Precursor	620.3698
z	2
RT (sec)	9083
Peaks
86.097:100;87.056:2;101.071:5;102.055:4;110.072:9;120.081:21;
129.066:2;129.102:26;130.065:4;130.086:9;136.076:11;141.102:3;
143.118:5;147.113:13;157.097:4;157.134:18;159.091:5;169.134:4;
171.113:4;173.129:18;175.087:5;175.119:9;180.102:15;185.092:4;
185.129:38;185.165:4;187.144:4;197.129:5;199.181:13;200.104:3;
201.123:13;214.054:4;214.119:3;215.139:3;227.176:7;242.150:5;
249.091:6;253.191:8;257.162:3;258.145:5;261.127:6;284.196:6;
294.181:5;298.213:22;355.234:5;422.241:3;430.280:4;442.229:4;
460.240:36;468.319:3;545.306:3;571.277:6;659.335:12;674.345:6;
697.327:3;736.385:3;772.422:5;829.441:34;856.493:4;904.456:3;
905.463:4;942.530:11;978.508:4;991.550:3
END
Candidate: LALLGLAQPSEK (near certain)
Explained intensity: 66%
Backbone bonds with an ion: 7 of 11
Species: Homo sapiens
Residues whose order the peaks leave open: L1-A2, A7-Q8, P9-E11
Fragment ions:
m/z 86.097: imm. L/I
m/z 185.129: b2
m/z 460.240: y4
m/z 829.441: y8
m/z 129.102: y1-H2O
m/z 298.213: b3
m/z 157.134: a2
m/z 147.113: y1
m/z 199.181: internal LL-CO
m/z 659.335: y6
m/z 942.530: y9
m/z 130.086: y1-NH3
m/z 227.176: internal LL
m/z 284.196: internal LLG
m/z 571.277: y5-NH3
m/z 143.118: internal LG-CO
m/z 101.071: imm. Q
m/z 355.234: internal ALLG
m/z 242.150: internal GLA
m/z 772.422: y7
m/z 258.145: y2-H2O
m/z 157.097: internal PS-CO
m/z 102.055: imm. E
m/z 171.113: internal LG
m/z 185.092: internal PS
m/z 442.229: y4-H2O
m/z 468.319: b5
m/z 200.104: internal AQ

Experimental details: This sample is of Homo sapiens origin. Recorded for this sample: material: cell line; strain: COV318. Protease used: trypsin. The spectra were recorded with HCD fragmentation.